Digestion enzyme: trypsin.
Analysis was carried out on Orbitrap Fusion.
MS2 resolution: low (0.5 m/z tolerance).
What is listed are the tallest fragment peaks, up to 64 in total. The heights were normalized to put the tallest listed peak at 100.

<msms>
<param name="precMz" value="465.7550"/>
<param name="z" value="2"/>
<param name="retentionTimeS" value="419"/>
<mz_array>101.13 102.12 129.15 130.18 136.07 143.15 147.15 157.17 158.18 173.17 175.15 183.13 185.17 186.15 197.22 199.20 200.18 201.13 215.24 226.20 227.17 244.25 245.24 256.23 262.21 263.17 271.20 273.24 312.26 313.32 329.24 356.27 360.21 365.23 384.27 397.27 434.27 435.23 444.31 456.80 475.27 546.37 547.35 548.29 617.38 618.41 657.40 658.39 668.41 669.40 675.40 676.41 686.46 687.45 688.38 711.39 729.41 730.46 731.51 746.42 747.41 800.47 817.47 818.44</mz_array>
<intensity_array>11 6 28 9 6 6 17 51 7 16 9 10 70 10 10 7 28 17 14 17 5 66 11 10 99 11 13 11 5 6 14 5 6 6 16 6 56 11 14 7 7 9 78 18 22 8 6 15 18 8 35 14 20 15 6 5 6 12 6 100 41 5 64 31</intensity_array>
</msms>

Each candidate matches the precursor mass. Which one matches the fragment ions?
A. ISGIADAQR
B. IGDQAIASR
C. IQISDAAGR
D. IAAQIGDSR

D, which is IAAQIGDSR. A count of matched b and y ions gives 6 for A, 4 for B, 3 for C and 11 for D.

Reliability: very strong, 99%
Labelled peaks:
746.42 y(7)
262.21 y(2)
547.35 y(5)
185.17 b(2)
817.47 y(8)
434.27 y(4)
157.17 a(2) or y(1)-H2O
747.41 y(7) iso1
675.40 y(6)
818.44 y(8) iso1
548.29 y(5) iso1
384.27 b(4)
658.39 y(6)-NH3
676.41 y(6) iso1
435.23 y(4) iso1
256.23 b(3)
175.15 y(1)
669.40 b(7)
456.80 parent-H2O²⁺
360.21 y(3)-NH3
657.40 y(6)-H2O
729.41 y(7)-NH3
356.27 a(4)
800.47 y(8)-NH3